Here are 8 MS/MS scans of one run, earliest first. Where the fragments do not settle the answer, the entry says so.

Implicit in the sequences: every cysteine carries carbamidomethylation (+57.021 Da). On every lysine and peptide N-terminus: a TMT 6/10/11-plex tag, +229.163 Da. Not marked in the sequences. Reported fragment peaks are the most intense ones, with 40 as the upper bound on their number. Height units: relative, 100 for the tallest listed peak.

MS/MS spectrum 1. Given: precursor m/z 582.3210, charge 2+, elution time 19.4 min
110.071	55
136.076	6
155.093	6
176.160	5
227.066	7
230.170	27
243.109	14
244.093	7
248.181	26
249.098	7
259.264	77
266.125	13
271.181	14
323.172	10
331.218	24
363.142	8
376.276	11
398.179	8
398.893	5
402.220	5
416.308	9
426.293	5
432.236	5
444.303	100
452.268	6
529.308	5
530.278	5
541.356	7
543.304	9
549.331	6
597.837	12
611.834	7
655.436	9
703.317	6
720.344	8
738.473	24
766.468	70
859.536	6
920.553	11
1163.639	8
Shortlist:
1. TLPPQHQN	98%
Mods: only the fixed ones
Matched intensity: 61%
Bonds covered: 5 of 7
Assigned peaks:
110.071	55	immonium H
136.076	6	?
155.093	6	?
176.160	5	?
227.066	7	?
230.170	27	intact tag
243.109	14	y2-H2O
244.093	7	y2-NH3
248.181	26	?
249.098	7	?
259.264	77	?
266.125	13	int(QH)
271.181	14	?
323.172	10	int(PPQ)
331.218	24	b1
363.142	8	?
376.276	11	?
398.179	8	y3
398.893	5	?
402.220	5	?
416.308	9	a2
426.293	5	b2-H2O
432.236	5	?
444.303	100	b2
452.268	6	b6^2
529.308	5	?
530.278	5	?
541.356	7	b3
543.304	9	?
549.331	6	?
597.837	12	?
611.834	7	?
655.436	9	?
703.317	6	y6-NH3
720.344	8	y6
738.473	24	a5
766.468	70	b5
859.536	6	?
920.553	11	?
1163.639	8	parent

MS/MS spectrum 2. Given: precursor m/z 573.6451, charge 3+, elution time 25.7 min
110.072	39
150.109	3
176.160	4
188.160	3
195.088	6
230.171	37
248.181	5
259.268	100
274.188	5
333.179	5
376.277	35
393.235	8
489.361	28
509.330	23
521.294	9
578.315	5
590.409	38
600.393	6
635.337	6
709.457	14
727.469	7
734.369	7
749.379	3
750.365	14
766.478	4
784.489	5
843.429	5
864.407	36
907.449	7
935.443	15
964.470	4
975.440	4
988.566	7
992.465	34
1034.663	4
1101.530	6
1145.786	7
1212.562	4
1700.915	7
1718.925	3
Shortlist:
1. YQGGN(deam)NAGHTIK	70%
2. YQGGNN(deam)AGHTIK	30%
Localization is not certain.
Assigned peaks for the leading candidate:
110.072	39	immonium H
150.109	3	?
176.160	4	?
188.160	3	?
195.088	6	int(GH)
230.171	37	intact tag
248.181	5	?
259.268	100	?
274.188	5	?
333.179	5	?
376.277	35	y1
393.235	8	b1
489.361	28	y2
509.330	23	?
521.294	9	b2
578.315	5	b3
590.409	38	y3
600.393	6	?
635.337	6	b4
709.457	14	y4-H2O
727.469	7	y4
734.369	7	?
749.379	3	?
750.365	14	b5
766.478	4	y5-H2O
784.489	5	y5
843.429	5	?
864.407	36	b6
907.449	7	a7
935.443	15	b7
964.470	4	a8
975.440	4	b8-NH3
988.566	7	?
992.465	34	b8
1034.663	4	?
1101.530	6	?
1145.786	7	?
1212.562	4	b10-H2O
1700.915	7	?
1718.925	3	parent

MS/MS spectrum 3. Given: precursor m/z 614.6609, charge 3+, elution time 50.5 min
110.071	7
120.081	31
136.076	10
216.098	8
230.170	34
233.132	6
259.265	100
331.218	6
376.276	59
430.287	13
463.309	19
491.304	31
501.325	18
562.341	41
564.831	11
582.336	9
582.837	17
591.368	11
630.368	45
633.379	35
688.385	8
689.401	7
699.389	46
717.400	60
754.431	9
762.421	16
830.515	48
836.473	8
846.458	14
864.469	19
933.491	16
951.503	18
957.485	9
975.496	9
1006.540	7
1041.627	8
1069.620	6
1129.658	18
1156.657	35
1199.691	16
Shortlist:
1. TVAESFSQEAADK with an M+1 precursor	98%
Mods: only the fixed ones
Matched intensity: 59%
Bonds covered: 12 of 12
Assigned peaks:
110.071	7	?
120.081	31	immonium F
136.076	10	?
216.098	8	int(SQ)
230.170	34	intact tag
233.132	6	?
259.265	100	?
331.218	6	b1
376.276	59	y1
430.287	13	b2
463.309	19	?
491.304	31	y2
501.325	18	b3
562.341	41	y3
564.831	11	?
582.336	9	?
582.837	17	?
591.368	11	?
630.368	45	b4
633.379	35	y4
688.385	8	?
689.401	7	a5
699.389	46	b5-H2O
717.400	60	b5
754.431	9	?
762.421	16	y5
830.515	48	?
836.473	8	a6
846.458	14	b6-H2O
864.469	19	b6
933.491	16	b7-H2O
951.503	18	b7
957.485	9	?
975.496	9	?
1006.540	7	?
1041.627	8	?
1069.620	6	?
1129.658	18	?
1156.657	35	?
1199.691	16	?

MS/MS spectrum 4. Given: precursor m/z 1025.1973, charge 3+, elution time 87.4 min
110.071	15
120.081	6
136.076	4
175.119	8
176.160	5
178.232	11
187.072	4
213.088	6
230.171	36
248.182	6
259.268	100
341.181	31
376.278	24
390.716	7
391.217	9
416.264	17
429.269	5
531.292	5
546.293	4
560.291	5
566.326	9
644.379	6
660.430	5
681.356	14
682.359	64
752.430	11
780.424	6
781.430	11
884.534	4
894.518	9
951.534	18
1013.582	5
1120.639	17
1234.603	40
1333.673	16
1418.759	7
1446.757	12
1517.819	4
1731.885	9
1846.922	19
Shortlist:
1. AAGHDVIGLGAGEPDFN(deam)TPQHIIDAAVR with an M+2 precursor	40%
2. AAGHDVIGLGAGEPDFNTPQ(deam)HIIDAAVR with an M+2 precursor	30%
3. AAGHDVIGLGAGEPDFNTPQHIIDAAVR with an M+3 precursor	20%
The 1 Da shift has two readings: isotope or deamidation.
Assigned peaks for the leading candidate:
110.071	15	immonium H
120.081	6	immonium F
136.076	4	?
175.119	8	y1
176.160	5	?
178.232	11	?
187.072	4	?
213.088	6	?
230.171	36	intact tag
248.182	6	?
259.268	100	?
341.181	31	b5^2
376.278	24	?
390.716	7	b6^2
391.217	9	b6^2 isotope
416.264	17	y4
429.269	5	b3
531.292	5	y5
546.293	4	?
560.291	5	?
566.326	9	b4
644.379	6	y6
660.430	5	?
681.356	14	b5
682.359	64	b5 isotope
752.430	11	a6
780.424	6	b6
781.430	11	b6 isotope
884.534	4	?
894.518	9	y8
951.534	18	?
1013.582	5	?
1120.639	17	b10
1234.603	40	?
1333.673	16	?
1418.759	7	?
1446.757	12	?
1517.819	4	?
1731.885	9	?
1846.922	19	?

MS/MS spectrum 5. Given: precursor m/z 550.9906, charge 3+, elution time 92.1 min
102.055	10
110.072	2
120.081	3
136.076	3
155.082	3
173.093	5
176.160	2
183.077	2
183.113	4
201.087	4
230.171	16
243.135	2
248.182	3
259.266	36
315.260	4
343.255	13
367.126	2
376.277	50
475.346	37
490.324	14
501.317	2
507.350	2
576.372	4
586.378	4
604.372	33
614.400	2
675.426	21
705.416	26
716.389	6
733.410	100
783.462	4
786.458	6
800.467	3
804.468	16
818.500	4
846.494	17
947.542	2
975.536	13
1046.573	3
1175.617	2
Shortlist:
1. LFNEIEAEVK with an M+1 precursor	99%
Mods: only the fixed ones
Matched intensity: 86%
Bonds covered: 9 of 9
Assigned peaks:
102.055	10	immonium E
110.072	2	?
120.081	3	immonium F
136.076	3	?
155.082	3	?
173.093	5	int(EA-CO)
176.160	2	?
183.077	2	int(EA-H2O)
183.113	4	?
201.087	4	int(EA)
230.171	16	intact tag
243.135	2	int(EI)
248.182	3	?
259.266	36	?
315.260	4	a1
343.255	13	b1
367.126	2	?
376.277	50	y1
475.346	37	y2
490.324	14	b2
501.317	2	?
507.350	2	?
576.372	4	a3
586.378	4	y3-H2O
604.372	33	b3
614.400	2	?
675.426	21	y4
705.416	26	a4
716.389	6	b4-NH3
733.410	100	b4
783.462	4	?
786.458	6	y5-H2O
800.467	3	?
804.468	16	y5
818.500	4	a5
846.494	17	b5
947.542	2	a6
975.536	13	b6
1046.573	3	b7
1175.617	2	b8

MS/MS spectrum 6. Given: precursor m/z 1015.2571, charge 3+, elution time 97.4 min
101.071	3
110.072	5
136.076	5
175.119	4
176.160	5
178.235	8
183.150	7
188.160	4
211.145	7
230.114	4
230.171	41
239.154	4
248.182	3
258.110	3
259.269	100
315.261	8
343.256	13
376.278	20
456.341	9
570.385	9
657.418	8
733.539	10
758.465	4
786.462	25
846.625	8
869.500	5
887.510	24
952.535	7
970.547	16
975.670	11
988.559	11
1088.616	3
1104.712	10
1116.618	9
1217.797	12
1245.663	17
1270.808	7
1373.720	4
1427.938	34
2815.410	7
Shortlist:
1. LINSETTQEQLEPIIEEIKK with an M+1 precursor	99%
Mods: only the fixed ones
Matched intensity: 68%
Bonds covered: 17 of 19
Assigned peaks:
101.071	3	immonium Q
110.072	5	?
136.076	5	?
175.119	4	?
176.160	5	?
178.235	8	?
183.150	7	int(PI-CO)
188.160	4	?
211.145	7	int(PI)
230.114	4	int(TQ)
230.171	41	intact tag
239.154	4	?
248.182	3	?
258.110	3	int(QE)
259.269	100	?
315.261	8	a1
343.256	13	b1
376.278	20	y1
456.341	9	b2
570.385	9	b3
657.418	8	b4
733.539	10	y2
758.465	4	a5
786.462	25	b5
846.625	8	y3
869.500	5	b6-H2O
887.510	24	b6
952.535	7	?
970.547	16	b7-H2O
975.670	11	y4
988.559	11	b7
1088.616	3	a8
1104.712	10	y5
1116.618	9	b8
1217.797	12	y6
1245.663	17	b9
1270.808	7	?
1373.720	4	b10
1427.938	34	y8
2815.410	7	?

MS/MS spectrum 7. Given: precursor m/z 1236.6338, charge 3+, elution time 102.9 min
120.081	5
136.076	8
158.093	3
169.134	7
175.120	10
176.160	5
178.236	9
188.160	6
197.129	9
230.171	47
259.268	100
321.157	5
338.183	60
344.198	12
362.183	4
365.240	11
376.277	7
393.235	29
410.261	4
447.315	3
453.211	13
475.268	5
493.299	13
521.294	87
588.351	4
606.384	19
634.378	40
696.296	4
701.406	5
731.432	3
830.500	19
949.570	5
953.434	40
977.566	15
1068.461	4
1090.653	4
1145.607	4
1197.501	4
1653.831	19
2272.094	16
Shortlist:
1. YQLPVFITENGLGEFDKVEDGTVQDDYR with an M+2 precursor	65%
2. YQLPVFITEN(deam)GLGEFDKVEDGTVQDDYR with an M+1 precursor	30%
The 1 Da shift has two readings: isotope or deamidation.
Assigned peaks for the leading candidate:
120.081	5	immonium F
136.076	8	immonium Y
158.093	3	y1-NH3
169.134	7	int(PV-CO)
175.120	10	y1
176.160	5	?
178.236	9	?
188.160	6	?
197.129	9	int(PV)
230.171	47	intact tag
259.268	100	?
321.157	5	y2-NH3
338.183	60	y2
344.198	12	int(PVF)
362.183	4	?
365.240	11	a1
376.277	7	?
393.235	29	b1
410.261	4	?
447.315	3	?
453.211	13	y3
475.268	5	?
493.299	13	a2
521.294	87	b2
588.351	4	?
606.384	19	a3
634.378	40	b3
696.296	4	y5
701.406	5	int(DKVE)
731.432	3	b4
830.500	19	b5
949.570	5	a6
953.434	40	y8
977.566	15	b6
1068.461	4	y9
1090.653	4	b7
1145.607	4	?
1197.501	4	y10
1653.831	19	y12
2272.094	16	y18

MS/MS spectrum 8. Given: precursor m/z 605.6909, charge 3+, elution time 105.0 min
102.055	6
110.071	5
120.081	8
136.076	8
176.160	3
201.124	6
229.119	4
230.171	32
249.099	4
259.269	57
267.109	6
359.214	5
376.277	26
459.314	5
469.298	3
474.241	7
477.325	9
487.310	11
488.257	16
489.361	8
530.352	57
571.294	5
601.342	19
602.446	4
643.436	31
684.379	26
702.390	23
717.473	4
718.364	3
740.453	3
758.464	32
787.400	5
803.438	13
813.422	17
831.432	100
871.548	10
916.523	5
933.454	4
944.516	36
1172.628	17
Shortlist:
1. EELTELLDLAT(-h2o)K	80%
Assigned peaks:
102.055	6	immonium E
110.071	5	?
120.081	8	?
136.076	8	?
176.160	3	?
201.124	6	int(LD-CO)
229.119	4	int(LD)
230.171	32	intact tag
249.099	4	?
259.269	57	?
267.109	6	?
359.214	5	b1
376.277	26	y1
459.314	5	y2
469.298	3	?
474.241	7	?
477.325	9	?
487.310	11	?
488.257	16	b2
489.361	8	?
530.352	57	y3
571.294	5	?
601.342	19	b3
602.446	4	?
643.436	31	y4
684.379	26	b4-H2O
702.390	23	b4
717.473	4	?
718.364	3	?
740.453	3	y5-H2O
758.464	32	y5
787.400	5	?
803.438	13	a5
813.422	17	b5-H2O
831.432	100	b5
871.548	10	y6
916.523	5	a6
933.454	4	?
944.516	36	b6
1172.628	17	b8

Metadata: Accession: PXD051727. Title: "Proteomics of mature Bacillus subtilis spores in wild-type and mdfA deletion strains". Origin (species): Bacillus subtilis PY79. Experimental condition: strain: PY79; material: mature spores; extract: high pH reversed-phase peptide fraction; fraction: 3. Digestion enzyme: trypsin. Acquisition was done on Orbitrap Fusion.